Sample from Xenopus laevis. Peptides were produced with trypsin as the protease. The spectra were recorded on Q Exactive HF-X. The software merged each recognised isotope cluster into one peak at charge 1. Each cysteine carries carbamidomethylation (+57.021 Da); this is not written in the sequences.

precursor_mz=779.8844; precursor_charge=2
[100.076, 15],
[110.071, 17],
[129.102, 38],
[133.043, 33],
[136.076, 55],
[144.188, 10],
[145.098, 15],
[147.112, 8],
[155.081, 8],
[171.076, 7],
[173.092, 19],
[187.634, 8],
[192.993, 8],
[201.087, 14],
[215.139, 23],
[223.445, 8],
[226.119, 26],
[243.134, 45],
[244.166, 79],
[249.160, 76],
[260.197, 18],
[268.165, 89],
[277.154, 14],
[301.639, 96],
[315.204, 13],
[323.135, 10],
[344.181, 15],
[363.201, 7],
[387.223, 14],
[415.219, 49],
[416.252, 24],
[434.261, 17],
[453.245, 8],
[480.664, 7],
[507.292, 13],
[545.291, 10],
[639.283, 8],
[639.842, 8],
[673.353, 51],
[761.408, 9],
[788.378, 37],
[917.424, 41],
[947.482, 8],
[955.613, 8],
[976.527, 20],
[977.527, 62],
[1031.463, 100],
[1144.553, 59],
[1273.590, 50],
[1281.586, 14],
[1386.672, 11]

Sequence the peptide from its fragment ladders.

The 2+ precursor at m/z 779.8844 corresponds to a neutral mass of 1557.754 Da.

The y-ion series, read from the C-terminus, with a start of 19.018 (water plus a proton):
y1 147.112: +128.094 = K
y2 244.166: +97.054 = P
y3 315.204: +71.038 = A
y4 416.252: +101.048 = T
y5 545.291: +129.039 = E
y(n) 673.353: +128.062 = a gap consistent with Q, or A + G
y(n) 788.378: +115.025 = D
y(n) 917.424: +129.046 = E
y(n) 1031.463: +114.039 = N
y(n) 1144.553: +113.090 = L/I
y(n) 1273.590: +129.037 = E
y(n) 1386.672: +113.082 = L/I
Last y ion to whole peptide (MH+): 172.09 = a gap consistent with A + T

Series: b; read from: N-terminus; start: a proton (1.007):
b2 173.092: +172.085 = a gap consistent with A + T
b4 415.219: +242.127 = a gap consistent with E + L/I, or K + N

Result: [172.085 Da]LELNED[128.062 Da]ETAPK, incomplete where a mass is shown. L stands for leucine or isoleucine, which have the same mass.

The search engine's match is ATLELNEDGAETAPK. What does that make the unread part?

The gap of 172.085 is AT, calculated 172.085.
The gap of 128.062 is GA, calculated 128.059.
The whole peptide comes to 1557.752 Da, against 1557.754 measured.

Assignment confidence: secure
Peaks accounted for: [(147.112, "y1"), (244.166, "y2"), (315.204, "y3"), (416.252, "y4"), (545.291, "y5"), (673.353, "y7"), (788.378, "y8"), (917.424, "y9"), (1031.463, "y10"), (1144.553, "y11"), (1273.590, "y12"), (1386.672, "y13"), (173.092, "b2"), (415.219, "b4"), (129.102, "y1-H2O"), (155.081, "b2-H2O"), (268.165, "b3-H2O"), (145.098, "a2"), (387.223, "a4"), (201.087, "int(AE)"), (215.139, "int(TL)"), (243.134, "int(LE)"), (344.181, "int(TLE)")]